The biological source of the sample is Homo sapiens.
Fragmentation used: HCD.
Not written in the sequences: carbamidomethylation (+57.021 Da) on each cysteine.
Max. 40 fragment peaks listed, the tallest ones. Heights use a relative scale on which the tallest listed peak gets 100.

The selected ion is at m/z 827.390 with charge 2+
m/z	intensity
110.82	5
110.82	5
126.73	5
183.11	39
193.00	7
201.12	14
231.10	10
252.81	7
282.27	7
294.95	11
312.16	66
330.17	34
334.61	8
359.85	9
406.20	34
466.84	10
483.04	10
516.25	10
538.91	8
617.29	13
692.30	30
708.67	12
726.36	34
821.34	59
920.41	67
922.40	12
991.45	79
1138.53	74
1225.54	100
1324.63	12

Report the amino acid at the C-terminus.
Arginine (R).

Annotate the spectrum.
| m/z | ion |
|---|---|
| 406.20 | y4 |
| 692.30 | y7 +NGD |
| 821.34 | y8 +E |
| 920.41 | y9 +V |
| 991.45 | y10 +A |
| 1138.53 | y11 +F |
| 1225.54 | y12 +S |
| 1324.63 | y13 +V |
| 201.12 | b2 +VT |
| 330.17 | b3 +E |
| 183.11 | b2-H2O |
| 312.16 | b3-H2O |
| 231.10 | internal-TE |

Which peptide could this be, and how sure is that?
  VTEVSFAVENGDSGSR 0.99

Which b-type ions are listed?
b2 and b3.